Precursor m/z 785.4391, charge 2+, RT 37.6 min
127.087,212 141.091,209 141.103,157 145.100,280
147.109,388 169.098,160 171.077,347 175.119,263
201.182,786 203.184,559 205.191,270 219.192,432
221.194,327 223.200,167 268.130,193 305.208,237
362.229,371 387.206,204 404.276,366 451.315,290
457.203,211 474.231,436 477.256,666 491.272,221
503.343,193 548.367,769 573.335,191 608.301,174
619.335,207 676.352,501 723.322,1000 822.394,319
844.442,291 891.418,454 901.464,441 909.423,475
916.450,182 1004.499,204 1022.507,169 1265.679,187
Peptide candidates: {"(itraq8)-GDMDVSLPK(itraq8)": "99%"}
Calculated monoisotopic mass: 1568.8694 Da
Precursor mass error: -3.6 ppm
Intensity explained: 38%
Bonds covered: 8 of 8
From protein: AHNAK nucleoprotein (AHNAK, A0A452EQJ4)
Species: Capra hircus
Peak annotations: 451.32 (y1+) | 548.37 (y2+) | 362.23 (b1+) | 477.26 (b2+) | 608.30 (b3+) | 723.32 (b4+) | 822.39 (b5+) | 909.42 (b6+) | 1022.51 (b7+) | 891.42 (b6-H2O+) | 1004.50 (b7-H2O+) | 305.21 (tag ion)

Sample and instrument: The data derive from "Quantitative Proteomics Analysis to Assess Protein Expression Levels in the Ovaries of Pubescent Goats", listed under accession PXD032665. Taxon: Capra hircus. enzyme=trypsin. What were the spectra measured on? Q Exactive HF.